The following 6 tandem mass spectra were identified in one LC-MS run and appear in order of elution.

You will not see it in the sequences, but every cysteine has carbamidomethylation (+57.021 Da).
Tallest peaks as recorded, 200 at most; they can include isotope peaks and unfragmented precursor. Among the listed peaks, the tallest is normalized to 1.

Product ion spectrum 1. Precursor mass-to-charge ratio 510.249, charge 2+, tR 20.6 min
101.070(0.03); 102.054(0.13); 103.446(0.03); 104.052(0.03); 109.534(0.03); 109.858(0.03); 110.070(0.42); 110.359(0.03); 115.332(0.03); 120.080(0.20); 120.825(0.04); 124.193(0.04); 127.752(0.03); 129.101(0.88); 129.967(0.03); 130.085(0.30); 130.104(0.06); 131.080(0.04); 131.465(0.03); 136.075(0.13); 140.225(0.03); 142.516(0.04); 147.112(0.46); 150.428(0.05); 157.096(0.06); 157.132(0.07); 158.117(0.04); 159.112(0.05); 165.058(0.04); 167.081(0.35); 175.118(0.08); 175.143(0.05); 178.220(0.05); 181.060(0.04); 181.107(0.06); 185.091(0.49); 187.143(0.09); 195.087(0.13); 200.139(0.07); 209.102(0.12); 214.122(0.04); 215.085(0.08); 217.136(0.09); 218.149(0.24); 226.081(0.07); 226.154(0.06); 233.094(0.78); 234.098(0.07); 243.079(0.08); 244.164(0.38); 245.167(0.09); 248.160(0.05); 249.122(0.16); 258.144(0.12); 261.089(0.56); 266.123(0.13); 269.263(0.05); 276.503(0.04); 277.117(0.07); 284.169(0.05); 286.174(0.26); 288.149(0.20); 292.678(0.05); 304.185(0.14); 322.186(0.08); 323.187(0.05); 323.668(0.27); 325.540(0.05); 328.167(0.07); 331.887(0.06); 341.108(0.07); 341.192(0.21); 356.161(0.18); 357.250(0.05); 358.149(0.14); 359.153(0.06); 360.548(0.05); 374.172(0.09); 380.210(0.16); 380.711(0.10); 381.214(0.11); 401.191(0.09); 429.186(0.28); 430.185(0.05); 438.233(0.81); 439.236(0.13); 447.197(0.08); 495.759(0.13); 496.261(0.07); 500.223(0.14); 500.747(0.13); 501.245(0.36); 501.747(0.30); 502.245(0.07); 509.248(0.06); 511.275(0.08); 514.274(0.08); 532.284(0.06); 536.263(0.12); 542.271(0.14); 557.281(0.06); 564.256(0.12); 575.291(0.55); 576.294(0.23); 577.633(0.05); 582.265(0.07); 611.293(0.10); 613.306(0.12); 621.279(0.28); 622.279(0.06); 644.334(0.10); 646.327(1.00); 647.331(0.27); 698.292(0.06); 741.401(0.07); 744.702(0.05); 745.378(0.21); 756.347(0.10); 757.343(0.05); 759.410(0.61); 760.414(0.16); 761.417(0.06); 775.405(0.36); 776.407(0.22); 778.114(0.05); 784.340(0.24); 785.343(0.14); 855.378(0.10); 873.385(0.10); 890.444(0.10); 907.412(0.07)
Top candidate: EMIAHGYAK
Est. probability: 99%
Calculated monoisotopic mass: 1018.4906 Da | Backbone bonds with an ion: 7 of 8 | Species: Flavobacterium johnsoniae | Order not fixed by the main ion series: G6-Y7
Annotated peaks: 102.054: a1; 104.052: immonium M; 110.070: immonium H; 129.101: y1-H2O; 130.085: y1-NH3; 130.104: y1-H2O isotope; 136.075: immonium Y; 147.112: y1; 181.107: int(AH-CO); 195.087: int(HG); 200.139: y2-H2O; 209.102: int(AH); 218.149: y2; 233.094: a2; 234.098: a2 isotope; 243.079: b2-H2O; 261.089: b2; 266.123: int(AHG); 288.149: y5++; 322.186: int(IAH); 323.668: y6++; 356.161: b3-H2O; 358.149: int(HGY); 359.153: int(HGY) isotope; 374.172: b3; 380.210: y7++; 380.711: y7++ isotope; 429.186: int(AHGY); 430.185: int(AHGY) isotope; 438.233: y4; 439.236: y4 isotope; 501.245: precursor-H2O++; 501.747: precursor-H2O++ isotope; 502.245: precursor-H2O++ 2nd isotope; 564.256: b5-H2O; 575.291: y5; 576.294: y5 isotope; 582.265: b5; 621.279: b6-H2O; 622.279: b6-H2O isotope; 646.327: y6; 647.331: y6 isotope; 759.410: y7; 760.414: y7 isotope; 761.417: y7 2nd isotope; 784.340: b7-H2O; 785.343: b7-H2O isotope; 855.378: b8-H2O; 873.385: b8; 890.444: y8

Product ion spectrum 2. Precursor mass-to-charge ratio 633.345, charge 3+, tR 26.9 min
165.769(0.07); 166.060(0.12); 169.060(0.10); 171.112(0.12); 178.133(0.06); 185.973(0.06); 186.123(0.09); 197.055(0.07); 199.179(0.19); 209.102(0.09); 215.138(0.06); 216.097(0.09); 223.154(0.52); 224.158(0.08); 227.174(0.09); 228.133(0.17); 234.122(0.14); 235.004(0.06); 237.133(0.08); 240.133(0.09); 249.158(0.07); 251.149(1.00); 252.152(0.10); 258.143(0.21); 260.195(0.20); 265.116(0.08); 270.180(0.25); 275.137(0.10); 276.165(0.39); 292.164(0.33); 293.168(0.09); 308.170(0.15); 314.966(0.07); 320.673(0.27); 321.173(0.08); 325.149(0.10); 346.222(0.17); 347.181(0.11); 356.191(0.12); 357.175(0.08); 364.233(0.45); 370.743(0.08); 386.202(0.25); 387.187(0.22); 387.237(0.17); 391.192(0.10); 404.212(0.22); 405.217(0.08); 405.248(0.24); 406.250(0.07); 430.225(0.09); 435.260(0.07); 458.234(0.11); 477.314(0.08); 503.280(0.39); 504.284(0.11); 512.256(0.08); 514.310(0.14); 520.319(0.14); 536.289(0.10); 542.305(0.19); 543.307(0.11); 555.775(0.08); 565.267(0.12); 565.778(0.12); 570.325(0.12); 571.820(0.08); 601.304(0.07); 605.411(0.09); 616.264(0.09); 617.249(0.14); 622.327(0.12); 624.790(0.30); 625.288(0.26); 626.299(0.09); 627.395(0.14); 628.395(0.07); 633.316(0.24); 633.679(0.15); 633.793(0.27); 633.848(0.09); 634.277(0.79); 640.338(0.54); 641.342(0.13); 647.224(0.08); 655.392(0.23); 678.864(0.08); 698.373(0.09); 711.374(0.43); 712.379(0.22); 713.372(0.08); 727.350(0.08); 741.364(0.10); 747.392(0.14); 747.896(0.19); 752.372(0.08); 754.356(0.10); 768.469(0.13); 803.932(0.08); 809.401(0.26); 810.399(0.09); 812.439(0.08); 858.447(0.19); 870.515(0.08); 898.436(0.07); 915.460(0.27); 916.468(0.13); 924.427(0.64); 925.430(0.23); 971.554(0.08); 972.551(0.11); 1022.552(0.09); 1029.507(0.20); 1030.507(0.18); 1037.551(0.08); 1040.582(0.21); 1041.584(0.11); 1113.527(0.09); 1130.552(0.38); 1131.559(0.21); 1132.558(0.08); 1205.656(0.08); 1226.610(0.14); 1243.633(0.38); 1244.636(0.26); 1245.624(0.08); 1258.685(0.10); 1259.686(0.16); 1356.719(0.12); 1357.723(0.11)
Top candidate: YKLHIITNGFAHVQEK
Est. probability: 99%
Calculated monoisotopic mass: 1897.0210 Da | Backbone bonds with an ion: 12 of 15 | Species: Flavobacterium johnsoniae | Order not fixed by the main ion series: Y1-K2, Q14-K16
Annotated peaks: 199.179: int(II-CO); 209.102: int(AH); 215.138: int(IT); 216.097: int(TN); 223.154: int(LH-CO); 224.158: int(LH-CO) isotope; 227.174: int(II); 228.133: int(VQ); 237.133: int(HV); 251.149: int(LH); 252.152: int(LH) isotope; 258.143: y2-H2O; 275.137: b2-NH3; 292.164: b2; 293.168: b2 isotope; 308.170: int(AHV); 320.673: y5++; 321.173: y5++ isotope; 356.191: y6++; 357.175: int(VQE); 364.233: int(LHI); 386.202: y3-H2O; 387.187: y3-NH3; 387.237: b3-H2O; 404.212: y3; 405.217: y3 isotope; 405.248: b3; 406.250: b3 isotope; 435.260: b7++; 458.234: y8++; 477.314: int(LHII); 503.280: y4; 504.284: y4 isotope; 514.310: a4; 536.289: y14+++; 542.305: b4; 543.307: b4 isotope; 565.778: y10++; 622.327: y11++; 627.395: a5; 628.395: a5 isotope; 640.338: y5; 641.342: y5 isotope; 655.392: b5; 678.864: y12++; 698.373: b12++; 711.374: y6; 712.379: y6 isotope; 747.392: y13++; 747.896: y13++ isotope; 768.469: b6; 803.932: y14++; 858.447: y7; 898.436: y8-NH3; 915.460: y8; 916.468: y8 isotope; 1029.507: y9; 1030.507: y9 isotope; 1040.582: b9; 1041.584: b9 isotope; 1113.527: y10-NH3; 1130.552: y10; 1131.559: y10 isotope; 1132.558: y10 2nd isotope; 1226.610: y11-NH3; 1243.633: y11; 1244.636: y11 isotope; 1258.685: b11; 1356.719: y12; 1357.723: y12 isotope

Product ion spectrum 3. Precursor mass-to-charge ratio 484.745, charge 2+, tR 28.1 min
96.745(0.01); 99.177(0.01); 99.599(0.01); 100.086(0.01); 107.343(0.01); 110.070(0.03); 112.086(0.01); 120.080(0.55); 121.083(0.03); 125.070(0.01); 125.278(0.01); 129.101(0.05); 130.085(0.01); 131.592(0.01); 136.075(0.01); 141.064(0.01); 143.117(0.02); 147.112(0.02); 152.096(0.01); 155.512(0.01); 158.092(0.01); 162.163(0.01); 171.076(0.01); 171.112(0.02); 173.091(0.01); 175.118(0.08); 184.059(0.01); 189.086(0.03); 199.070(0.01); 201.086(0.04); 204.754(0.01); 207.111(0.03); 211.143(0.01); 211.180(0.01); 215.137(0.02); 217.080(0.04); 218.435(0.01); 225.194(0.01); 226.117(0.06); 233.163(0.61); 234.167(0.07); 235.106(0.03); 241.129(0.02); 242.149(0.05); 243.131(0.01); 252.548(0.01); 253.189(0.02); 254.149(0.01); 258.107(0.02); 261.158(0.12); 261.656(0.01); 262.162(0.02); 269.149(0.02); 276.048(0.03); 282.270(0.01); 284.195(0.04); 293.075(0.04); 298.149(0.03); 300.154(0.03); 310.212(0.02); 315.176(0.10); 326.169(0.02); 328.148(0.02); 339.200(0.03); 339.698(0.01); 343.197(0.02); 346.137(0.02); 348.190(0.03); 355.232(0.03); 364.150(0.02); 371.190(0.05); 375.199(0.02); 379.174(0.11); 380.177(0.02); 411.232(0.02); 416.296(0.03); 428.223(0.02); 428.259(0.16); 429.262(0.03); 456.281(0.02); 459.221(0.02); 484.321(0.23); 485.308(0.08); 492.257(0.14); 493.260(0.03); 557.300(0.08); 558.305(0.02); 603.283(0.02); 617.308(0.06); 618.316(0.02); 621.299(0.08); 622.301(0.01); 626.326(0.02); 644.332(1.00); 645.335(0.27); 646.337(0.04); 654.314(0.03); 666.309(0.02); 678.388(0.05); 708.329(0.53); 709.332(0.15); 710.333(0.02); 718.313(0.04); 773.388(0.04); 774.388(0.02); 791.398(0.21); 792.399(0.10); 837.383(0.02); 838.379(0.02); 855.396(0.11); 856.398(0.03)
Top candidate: LFSEIGM(ox)R
Est. probability: 99%
Calculated monoisotopic mass: 967.4797 Da | Backbone bonds with an ion: 6 of 7 | Species: Flavobacterium johnsoniae | Order not fixed by the main ion series: G6-M7
Annotated peaks: 112.086: immonium R-NH3; 120.080: immonium F; 121.083: immonium F isotope; 143.117: int(IG-CO); 158.092: y1-NH3; 171.112: int(IG); 175.118: y1; 189.086: int(SE-CO); 199.070: int(SE-H2O); 207.111: int(FS-CO); 215.137: int(EI-CO); 217.080: int(SE); 233.163: a2; 234.167: a2 isotope; 235.106: int(FS); 243.131: int(EI); 261.158: b2; 262.162: b2 isotope; 300.154: int(EIG); 315.176: y3-CH4SO; 346.137: int(FSE-H2O); 348.190: b3; 364.150: int(FSE); 379.174: y3; 380.177: y3 isotope; 428.259: y4-CH4SO; 429.262: y4-CH4SO isotope; 459.221: b4-H2O; 492.257: y4; 493.260: y4 isotope; 557.300: y5-CH4SO; 558.305: y5-CH4SO isotope; 603.283: y5-H2O; 621.299: y5; 622.301: y5 isotope; 644.332: y6-CH4SO; 645.335: y6-CH4SO isotope; 646.337: y6-CH4SO 2nd isotope; 708.329: y6; 709.332: y6 isotope; 710.333: y6 2nd isotope; 791.398: y7-CH4SO; 792.399: y7-CH4SO isotope; 837.383: y7-H2O; 838.379: y7-H2O isotope; 855.396: y7; 856.398: y7 isotope

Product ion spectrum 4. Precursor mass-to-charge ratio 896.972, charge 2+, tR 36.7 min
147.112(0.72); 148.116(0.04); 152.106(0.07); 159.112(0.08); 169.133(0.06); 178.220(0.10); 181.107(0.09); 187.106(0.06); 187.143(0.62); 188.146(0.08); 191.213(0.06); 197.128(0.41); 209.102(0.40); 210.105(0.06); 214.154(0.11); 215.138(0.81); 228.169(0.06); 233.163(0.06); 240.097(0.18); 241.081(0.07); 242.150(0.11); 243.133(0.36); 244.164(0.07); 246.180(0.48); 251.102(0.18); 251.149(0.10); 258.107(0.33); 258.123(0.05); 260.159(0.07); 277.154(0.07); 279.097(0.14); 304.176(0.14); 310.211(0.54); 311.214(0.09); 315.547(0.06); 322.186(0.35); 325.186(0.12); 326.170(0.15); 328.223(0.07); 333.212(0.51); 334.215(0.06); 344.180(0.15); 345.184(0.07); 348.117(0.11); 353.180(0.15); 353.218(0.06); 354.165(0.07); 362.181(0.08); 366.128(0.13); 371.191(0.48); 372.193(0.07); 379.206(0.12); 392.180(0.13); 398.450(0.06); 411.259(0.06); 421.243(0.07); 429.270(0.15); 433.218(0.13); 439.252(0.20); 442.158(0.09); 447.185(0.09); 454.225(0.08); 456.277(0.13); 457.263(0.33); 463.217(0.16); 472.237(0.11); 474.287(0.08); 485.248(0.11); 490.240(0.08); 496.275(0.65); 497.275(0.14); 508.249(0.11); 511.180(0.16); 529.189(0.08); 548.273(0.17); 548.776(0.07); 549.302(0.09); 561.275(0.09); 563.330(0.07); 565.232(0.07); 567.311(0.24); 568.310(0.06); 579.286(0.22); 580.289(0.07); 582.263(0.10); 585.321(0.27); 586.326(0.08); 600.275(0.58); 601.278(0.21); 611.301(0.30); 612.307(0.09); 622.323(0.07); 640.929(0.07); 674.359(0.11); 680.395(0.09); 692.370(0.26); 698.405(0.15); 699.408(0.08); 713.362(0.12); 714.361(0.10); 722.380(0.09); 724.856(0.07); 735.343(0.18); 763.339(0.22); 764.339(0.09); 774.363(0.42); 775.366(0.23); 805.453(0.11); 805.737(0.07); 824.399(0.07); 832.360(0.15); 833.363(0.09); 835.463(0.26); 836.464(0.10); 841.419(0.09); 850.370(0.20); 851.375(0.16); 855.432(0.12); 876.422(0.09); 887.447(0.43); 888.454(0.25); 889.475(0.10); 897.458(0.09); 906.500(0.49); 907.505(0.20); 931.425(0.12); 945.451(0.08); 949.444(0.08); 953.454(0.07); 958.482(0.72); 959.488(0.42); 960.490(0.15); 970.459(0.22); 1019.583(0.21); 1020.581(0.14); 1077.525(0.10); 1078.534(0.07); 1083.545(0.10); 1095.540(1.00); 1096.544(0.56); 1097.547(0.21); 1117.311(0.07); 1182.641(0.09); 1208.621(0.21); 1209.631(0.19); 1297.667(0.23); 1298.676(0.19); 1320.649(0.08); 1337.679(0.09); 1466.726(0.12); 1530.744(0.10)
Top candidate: LTIEQIHALYDYSVK
Est. probability: 99%
Calculated monoisotopic mass: 1791.9407 Da | Backbone bonds with an ion: 13 of 14 | Species: Flavobacterium johnsoniae | Order not fixed by the main ion series: L1-T2
Annotated peaks: 147.112: y1; 148.116: y1 isotope; 159.112: int(SV-CO); 181.107: int(HA-CO); 187.106: int(SV); 187.143: a2; 188.146: a2 isotope; 197.128: b2-H2O; 209.102: int(HA); 210.105: int(HA) isotope; 214.154: int(QI-CO); 215.138: b2; 228.169: y2-H2O; 240.097: int(EQ-H2O); 242.150: int(QI); 243.133: int(IE); 246.180: y2; 251.102: int(YS); 251.149: int(IH); 258.107: int(EQ); 277.154: int(LY); 279.097: int(YD); 310.211: b3-H2O; 311.214: b3-H2O isotope; 322.186: int(IHA); 326.170: int(TIE-H2O); 328.223: b3; 333.212: y3; 334.215: y3 isotope; 344.180: int(TIE); 345.184: int(TIE) isotope; 348.117: int(DYS-H2O); 353.180: int(IEQ-H2O); 366.128: int(DYS); 371.191: int(IEQ); 372.193: int(IEQ) isotope; 379.206: int(QIH); 392.180: int(LYD); 429.270: a4; 439.252: b4-H2O; 442.158: int(YDY); 457.263: b4; 463.217: int(ALYD); 472.237: int(TIEQ); 485.248: int(HALY); 496.275: y4; 497.275: y4 isotope; 508.249: int(EQIH); 529.189: int(YDYS); 548.273: y9++; 548.776: y9++ isotope; 567.311: b5-H2O; 568.310: b5-H2O isotope; 585.321: b5; 586.326: b5 isotope; 611.301: y5; 612.307: y5 isotope; 680.395: b6-H2O; 698.405: b6; 699.408: b6 isotope; 724.856: y12-NH3++; 774.363: y6; 775.366: y6 isotope; 835.463: b7; 836.464: b7 isotope; 887.447: y7; 888.454: y7 isotope; 889.475: b8-NH3; 906.500: b8; 907.505: b8 isotope; 958.482: y8; 959.488: y8 isotope; 960.490: y8 2nd isotope; 1019.583: b9; 1020.581: b9 isotope; 1077.525: y9-H2O; 1078.534: y9-H2O isotope; 1095.540: y9; 1096.544: y9 isotope; 1097.547: y9 2nd isotope; 1182.641: b10; 1208.621: y10; 1209.631: y10 isotope; 1297.667: b11; 1298.676: b11 isotope; 1530.744: b13-NH3

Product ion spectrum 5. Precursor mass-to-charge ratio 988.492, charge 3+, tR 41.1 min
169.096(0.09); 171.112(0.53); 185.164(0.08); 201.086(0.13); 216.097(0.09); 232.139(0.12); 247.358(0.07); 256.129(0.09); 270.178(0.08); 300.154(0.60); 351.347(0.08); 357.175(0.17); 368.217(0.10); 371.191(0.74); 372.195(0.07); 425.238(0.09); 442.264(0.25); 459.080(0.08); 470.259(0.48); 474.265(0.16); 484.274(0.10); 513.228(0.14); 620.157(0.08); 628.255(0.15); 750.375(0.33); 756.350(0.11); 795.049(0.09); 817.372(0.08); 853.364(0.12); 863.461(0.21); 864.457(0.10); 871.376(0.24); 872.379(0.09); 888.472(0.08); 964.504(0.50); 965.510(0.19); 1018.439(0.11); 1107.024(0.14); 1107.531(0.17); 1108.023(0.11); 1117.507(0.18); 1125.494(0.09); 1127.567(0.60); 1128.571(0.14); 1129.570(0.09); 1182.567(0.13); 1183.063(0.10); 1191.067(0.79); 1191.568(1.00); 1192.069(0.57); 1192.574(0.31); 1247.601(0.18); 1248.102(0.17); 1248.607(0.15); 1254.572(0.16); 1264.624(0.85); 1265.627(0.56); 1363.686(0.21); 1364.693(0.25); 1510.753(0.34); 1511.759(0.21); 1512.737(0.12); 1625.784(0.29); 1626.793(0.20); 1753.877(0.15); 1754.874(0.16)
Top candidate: GIEAVIPASQEDKDFVHYTIFEELGR
Est. probability: 99%
Calculated monoisotopic mass: 2962.4713 Da | Backbone bonds with an ion: 17 of 25 | Species: Flavobacterium johnsoniae | Order not fixed by the main ion series: G1-I2, P7-A8, S9-D12, F21-E22, E23-L24, G25-R26
Annotated peaks: 169.096: int(PA); 171.112: b2; 201.086: int(EA); 216.097: int(SQ); 232.139: y2; 256.129: int(PAS); 300.154: b3; 371.191: b4; 372.195: b4 isotope; 442.264: a5; 470.259: b5; 474.265: y4; 513.228: int(PASQE); 628.255: int(PASQED); 750.375: y6; 863.461: y7; 864.457: y7 isotope; 964.504: y8; 965.510: y8 isotope; 1107.024: y18++; 1107.531: y18++ isotope; 1108.023: y18++ 2nd isotope; 1127.567: y9; 1128.571: y9 isotope; 1129.570: y9 2nd isotope; 1191.067: y20++; 1191.568: y20++ isotope; 1192.069: y20++ 2nd isotope; 1192.574: y20++ 3rd isotope; 1247.601: y21++; 1248.102: y21++ isotope; 1248.607: y21++ 2nd isotope; 1264.624: y10; 1265.627: y10 isotope; 1363.686: y11; 1364.693: y11 isotope; 1510.753: y12; 1511.759: y12 isotope; 1625.784: y13; 1626.793: y13 isotope; 1753.877: y14; 1754.874: y14 isotope

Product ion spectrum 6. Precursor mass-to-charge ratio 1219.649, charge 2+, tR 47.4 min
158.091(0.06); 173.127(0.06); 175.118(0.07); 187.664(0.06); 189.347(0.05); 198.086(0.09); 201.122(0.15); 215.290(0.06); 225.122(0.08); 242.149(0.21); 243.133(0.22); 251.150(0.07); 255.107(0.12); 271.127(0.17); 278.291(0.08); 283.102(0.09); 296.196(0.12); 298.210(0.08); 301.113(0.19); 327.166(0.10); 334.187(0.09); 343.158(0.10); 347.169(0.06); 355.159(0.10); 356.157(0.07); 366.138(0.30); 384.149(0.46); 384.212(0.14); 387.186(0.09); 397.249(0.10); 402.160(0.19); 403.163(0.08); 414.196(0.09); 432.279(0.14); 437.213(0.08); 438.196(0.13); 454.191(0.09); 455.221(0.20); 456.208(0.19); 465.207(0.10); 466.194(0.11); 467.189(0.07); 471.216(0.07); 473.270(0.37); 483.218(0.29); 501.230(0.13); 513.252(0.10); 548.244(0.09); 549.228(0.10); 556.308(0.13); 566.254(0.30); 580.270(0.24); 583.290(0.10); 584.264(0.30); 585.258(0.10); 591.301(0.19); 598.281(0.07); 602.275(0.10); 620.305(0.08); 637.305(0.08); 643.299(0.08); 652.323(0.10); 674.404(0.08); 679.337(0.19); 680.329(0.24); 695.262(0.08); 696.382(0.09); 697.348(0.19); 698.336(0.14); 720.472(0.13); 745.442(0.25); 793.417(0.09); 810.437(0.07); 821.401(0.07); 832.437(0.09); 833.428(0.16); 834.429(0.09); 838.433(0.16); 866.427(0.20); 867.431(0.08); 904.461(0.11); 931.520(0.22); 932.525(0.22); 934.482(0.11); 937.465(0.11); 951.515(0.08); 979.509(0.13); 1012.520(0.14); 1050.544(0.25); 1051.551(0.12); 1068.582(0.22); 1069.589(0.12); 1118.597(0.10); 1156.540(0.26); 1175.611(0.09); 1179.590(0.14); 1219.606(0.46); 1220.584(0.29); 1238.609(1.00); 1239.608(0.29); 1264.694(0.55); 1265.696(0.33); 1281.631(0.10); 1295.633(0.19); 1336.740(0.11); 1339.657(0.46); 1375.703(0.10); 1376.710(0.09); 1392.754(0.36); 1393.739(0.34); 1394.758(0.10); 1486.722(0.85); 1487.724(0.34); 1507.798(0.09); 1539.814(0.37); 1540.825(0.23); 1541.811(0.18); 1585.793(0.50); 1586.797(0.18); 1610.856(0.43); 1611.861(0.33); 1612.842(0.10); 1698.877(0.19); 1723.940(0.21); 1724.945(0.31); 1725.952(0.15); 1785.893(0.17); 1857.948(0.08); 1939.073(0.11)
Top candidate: EGNTVTIIAFGAPVHWALETLAK
Est. probability: 99%
Calculated monoisotopic mass: 2437.3005 Da | Backbone bonds with an ion: 14 of 22 | Species: Flavobacterium johnsoniae | Order not fixed by the main ion series: E1-N3, G11-A12, P13-V14, L18-E19, T20-K23
Annotated peaks: 201.122: y2-NH3; 283.102: b3-H2O; 298.210: int(IIA); 301.113: b3; 334.187: int(PVH); 347.169: int(AFGA); 384.149: b4-H2O; 402.160: b4; 403.163: b4 isotope; 432.279: y4; 483.218: b5-H2O; 501.230: b5; 584.264: b6-H2O; 591.301: int(PVHWA); 602.275: b6; 674.404: y6; 697.348: b7-H2O; 698.336: b7-NH3; 745.442: y7; 810.437: b8-H2O; 838.433: b16-H2O++; 931.520: y8; 932.525: y8 isotope; 1068.582: y9; 1069.589: y9 isotope; 1264.694: y11; 1265.696: y11 isotope; 1392.754: y13; 1507.798: b15; 1539.814: y14; 1540.825: y14 isotope; 1610.856: y15; 1611.861: y15 isotope; 1723.940: y16; 1724.945: y16 isotope; 1725.952: y16 2nd isotope
Probably mixed in: LQLNDASLVFTPESSAALGFGFR (2+, m/z 1220.62): 175.118: y1; 242.149: b2; 696.382: y6; 1012.520: y10; 1238.609: y12; 1339.657: y13; 1486.722: y14; 1585.793: y15; 1698.877: y16; 1857.948: b18

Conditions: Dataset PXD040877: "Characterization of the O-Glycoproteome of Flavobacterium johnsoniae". Material from Flavobacterium johnsoniae UW101 was analysed. Conditions of this sample: strain: UW101; material: soluble fraction; extract: SDS-PAGE gel bands, trypsin digest. Digestion enzyme: trypsin. The experiment used Orbitrap Fusion Lumos as its mass spectrometer.